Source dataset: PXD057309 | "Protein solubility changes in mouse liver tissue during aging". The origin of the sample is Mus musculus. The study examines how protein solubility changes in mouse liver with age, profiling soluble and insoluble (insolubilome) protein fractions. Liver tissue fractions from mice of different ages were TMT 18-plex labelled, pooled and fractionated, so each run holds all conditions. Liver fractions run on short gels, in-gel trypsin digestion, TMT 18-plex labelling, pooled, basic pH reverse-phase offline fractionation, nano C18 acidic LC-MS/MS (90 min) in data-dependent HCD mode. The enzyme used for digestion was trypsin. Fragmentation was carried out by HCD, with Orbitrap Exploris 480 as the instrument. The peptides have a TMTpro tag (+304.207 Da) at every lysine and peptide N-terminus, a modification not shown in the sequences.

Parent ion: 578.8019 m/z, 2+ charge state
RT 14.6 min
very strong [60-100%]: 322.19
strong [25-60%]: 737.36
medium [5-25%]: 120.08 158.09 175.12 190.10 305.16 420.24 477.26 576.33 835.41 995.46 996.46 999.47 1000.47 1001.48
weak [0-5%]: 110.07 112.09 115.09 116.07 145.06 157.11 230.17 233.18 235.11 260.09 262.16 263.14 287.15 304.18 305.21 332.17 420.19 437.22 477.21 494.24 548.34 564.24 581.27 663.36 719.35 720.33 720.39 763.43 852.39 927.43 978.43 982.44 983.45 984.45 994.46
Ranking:
1) DGVSGDFR (confidence 99%)
Calculated monoisotopic mass: 1155.5845 Da
Bonds covered: 7 of 7
Organism: Mus musculus
Order not fixed by the main ion series: none
Fragment assignments: 112.09 imm(R-NH3) | 120.08 imm(F) | 145.06 int SG | 157.11 y1-H2O | 158.09 y1-NH3 | 175.12 y1 | 260.09 int SGD | 304.18 y2-H2O | 305.16 y2-NH3 | 305.21 tag ion | 322.19 y2 | 420.19 y3-NH3 | 420.24 b1 | 437.22 y3 | 477.21 y4-NH3 | 477.26 b2 | 494.24 y4 | 548.34 a3 | 564.24 y5-NH3 | 576.33 b3 | 581.27 y5 | 663.36 b4 | 719.35 y7-H2O | 720.33 y7-NH3 | 720.39 b5 | 737.36 y7 | 835.41 b6